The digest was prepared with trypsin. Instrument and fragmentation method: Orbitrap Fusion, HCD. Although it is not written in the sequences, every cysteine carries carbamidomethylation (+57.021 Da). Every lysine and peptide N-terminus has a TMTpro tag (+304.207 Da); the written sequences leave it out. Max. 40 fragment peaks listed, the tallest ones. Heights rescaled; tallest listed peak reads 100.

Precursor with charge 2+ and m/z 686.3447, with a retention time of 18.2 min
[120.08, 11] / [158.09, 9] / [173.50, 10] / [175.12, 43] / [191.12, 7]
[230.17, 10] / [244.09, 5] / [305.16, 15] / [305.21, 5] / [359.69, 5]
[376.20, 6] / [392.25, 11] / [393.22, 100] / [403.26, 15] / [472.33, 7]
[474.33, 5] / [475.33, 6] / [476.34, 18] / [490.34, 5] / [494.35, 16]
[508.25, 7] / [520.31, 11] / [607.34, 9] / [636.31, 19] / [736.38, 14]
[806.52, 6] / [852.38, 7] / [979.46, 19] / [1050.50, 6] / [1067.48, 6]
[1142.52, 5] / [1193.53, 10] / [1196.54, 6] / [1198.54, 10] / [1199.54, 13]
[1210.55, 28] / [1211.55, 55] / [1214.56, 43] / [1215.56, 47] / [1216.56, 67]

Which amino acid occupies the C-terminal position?
It is arginine (R).

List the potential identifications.
SQSEQDAFR
P(correct): 0.99
Other possibilities: n/a

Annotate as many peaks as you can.
120.08 = Imm-F, 158.09 = y1-NH3, 175.12 = y1, 244.09 = int(QD), 305.16 = y2-NH3, 305.21 = intact tag, 376.20 = y3-NH3, 392.25 = b1, 393.22 = y3, 508.25 = y4, 520.31 = b2, 607.34 = b3, 636.31 = y5, 736.38 = b4, 852.38 = y7, 979.46 = b6, 1050.50 = b7